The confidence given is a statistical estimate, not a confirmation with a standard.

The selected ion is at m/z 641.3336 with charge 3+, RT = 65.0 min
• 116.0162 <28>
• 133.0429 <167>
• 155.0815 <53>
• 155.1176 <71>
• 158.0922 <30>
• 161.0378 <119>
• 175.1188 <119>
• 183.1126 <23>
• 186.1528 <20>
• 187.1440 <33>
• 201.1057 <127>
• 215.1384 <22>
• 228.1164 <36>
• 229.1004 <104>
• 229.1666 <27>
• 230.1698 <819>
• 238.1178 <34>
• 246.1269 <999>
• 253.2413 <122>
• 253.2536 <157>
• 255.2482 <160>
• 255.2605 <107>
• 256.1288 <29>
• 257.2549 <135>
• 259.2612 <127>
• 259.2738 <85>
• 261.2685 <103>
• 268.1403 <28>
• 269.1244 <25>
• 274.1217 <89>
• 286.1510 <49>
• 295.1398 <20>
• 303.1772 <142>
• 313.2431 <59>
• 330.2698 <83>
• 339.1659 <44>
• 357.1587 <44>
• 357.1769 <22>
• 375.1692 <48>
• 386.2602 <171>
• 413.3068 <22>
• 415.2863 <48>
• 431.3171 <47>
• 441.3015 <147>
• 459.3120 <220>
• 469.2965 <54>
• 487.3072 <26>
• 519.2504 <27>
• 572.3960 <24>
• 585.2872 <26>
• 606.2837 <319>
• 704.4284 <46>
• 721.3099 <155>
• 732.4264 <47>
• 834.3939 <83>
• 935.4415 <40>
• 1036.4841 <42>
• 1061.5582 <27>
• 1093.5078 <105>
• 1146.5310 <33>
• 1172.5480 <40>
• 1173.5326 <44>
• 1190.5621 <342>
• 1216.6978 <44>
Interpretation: C(+57.02)ITK(+229.16)PGTTLDSSEQR [firm]
Molecular formula: C76[13C]4H137N22[15N]O29S
Monoisotopic mass: 1920.9778 Da
Share of listed intensity explained: 67%
From protein: Mitochondrial import inner membrane translocase subunit (MGAL_10B008622, A0A8B6FGV3)
Measured neutral mass: 1920.979 Da
Peaks accounted for: a1 (133.0429) | int PG (155.0815) | y1-NH3 (158.0922) | y1 (175.1188) | int IT-CO (187.1440) | int IT (215.1384) | cleaved tag (230.1698) | int PGT-H2O (238.1178) | a2 (246.1269) | int PGT (256.1288) | b2 (274.1217) | y2-NH3 (286.1510) | y2 (303.1772) | b3-H2O (357.1587) | int PGTT (357.1769) | b3 (375.1692) | int TK(+229.16)-CO (431.3171) | int TK(+229.16)-H2O (441.3015) | int TK(+229.16) (459.3120) | y4 (519.2504) | int ITK(+229.16) (572.3960) | int PGTTLD (585.2872) | y5 (606.2837) | a4 (704.4284) | y6 (721.3099) | b4 (732.4264) | y7 (834.3939) | y8 (935.4415) | y9 (1036.4841) | y10 (1093.5078) | y11-H2O (1172.5480) | y11-NH3 (1173.5326) | y11 (1190.5621)

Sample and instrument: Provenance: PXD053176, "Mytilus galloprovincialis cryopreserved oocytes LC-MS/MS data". Biological source: Mytilus galloprovincialis. The study tests how two cryoprotectants, dimethyl sulfoxide and ethylene glycol, affect Mediterranean mussel oocytes, either alone with flash freezing or followed by monitored slow freezing, against seawater controls. Oocytes from four females were split into five treatments. The 20 samples were TMT-labelled and pooled, so each run holds a mix of conditions. For digestion, trypsin was used. Data were collected on LTQ Orbitrap Elite.